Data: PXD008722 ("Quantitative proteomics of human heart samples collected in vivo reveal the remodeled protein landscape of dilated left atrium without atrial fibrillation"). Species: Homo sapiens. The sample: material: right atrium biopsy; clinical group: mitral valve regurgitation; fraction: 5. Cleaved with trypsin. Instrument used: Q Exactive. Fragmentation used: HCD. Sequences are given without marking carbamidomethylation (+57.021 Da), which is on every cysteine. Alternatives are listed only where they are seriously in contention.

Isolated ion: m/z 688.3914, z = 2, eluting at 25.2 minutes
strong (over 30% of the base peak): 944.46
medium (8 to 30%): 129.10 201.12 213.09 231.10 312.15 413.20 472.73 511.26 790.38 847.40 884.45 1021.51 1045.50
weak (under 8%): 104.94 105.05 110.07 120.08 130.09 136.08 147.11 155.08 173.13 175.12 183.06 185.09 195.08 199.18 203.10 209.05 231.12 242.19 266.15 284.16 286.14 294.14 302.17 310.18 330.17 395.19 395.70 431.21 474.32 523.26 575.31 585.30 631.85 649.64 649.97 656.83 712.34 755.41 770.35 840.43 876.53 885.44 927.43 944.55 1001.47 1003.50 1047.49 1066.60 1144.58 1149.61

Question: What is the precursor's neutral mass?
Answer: The neutral mass is 1374.768 Da, from (m/z − 1.00728) × 2.

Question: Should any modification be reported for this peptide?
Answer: No modification to report.

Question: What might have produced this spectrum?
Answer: ILKHEGLGAFYK - 99%

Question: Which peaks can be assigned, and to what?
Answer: 110.07 -> Imm-H; 120.08 -> Imm-F; 129.10 -> y1-H2O; 130.09 -> y1-NH3; 136.08 -> Imm-Y; 147.11 -> y1; 199.18 -> a2; 310.18 -> y2; 474.32 -> b4-H2O; 511.26 -> y9++; 575.31 -> y10++; 585.30 -> y5; 631.85 -> y11++; 755.41 -> y7; 884.45 -> y8; 1003.50 -> y9-H2O; 1021.51 -> y9; 1066.60 -> b10; 1149.61 -> y10
Likely co-fragmented peptide: ETVTPGPNFQER, 2+, precursor 687.84. Ions: 175.12 -> y1; 231.10 -> b2; 330.17 -> b3; 431.21 -> b4; 790.38 -> y6; 847.40 -> y7; 944.46 -> y8; 1045.50 -> y9; 1144.58 -> y10